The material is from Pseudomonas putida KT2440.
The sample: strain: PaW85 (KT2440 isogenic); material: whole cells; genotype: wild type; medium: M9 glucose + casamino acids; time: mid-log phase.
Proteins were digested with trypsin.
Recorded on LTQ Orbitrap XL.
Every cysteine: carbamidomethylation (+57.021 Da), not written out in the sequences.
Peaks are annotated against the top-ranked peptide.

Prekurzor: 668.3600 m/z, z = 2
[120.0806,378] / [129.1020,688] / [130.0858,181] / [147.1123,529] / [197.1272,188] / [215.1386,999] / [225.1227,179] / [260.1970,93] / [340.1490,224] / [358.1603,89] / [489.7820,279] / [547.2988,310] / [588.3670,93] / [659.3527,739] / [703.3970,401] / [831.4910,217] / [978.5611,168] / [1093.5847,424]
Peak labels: immonium F (120.0806), y1-H2O (129.1020), y1-NH3 (130.0858), y1 (147.1123), a2 (215.1386), b2-H2O (225.1227), y2 (260.1970), b3-H2O (340.1490), b3 (358.1603), y8++ (489.7820), y9++ (547.2988), y5 (588.3670), prec-H2O++ (659.3527), y6 (703.3970), y7 (831.4910), y8 (978.5611), y9 (1093.5847)
Ranked matches:
  EIDFKDLNTLK - 0.99
Mods: none | Elemental formula: C60H98N14O20 | Precursor mass error: -2.0 ppm | Intensity explained: 97% | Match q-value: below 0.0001 | Measured neutral mass: 1334.705 Da | Order taken from the database: E1-I2, L7-T9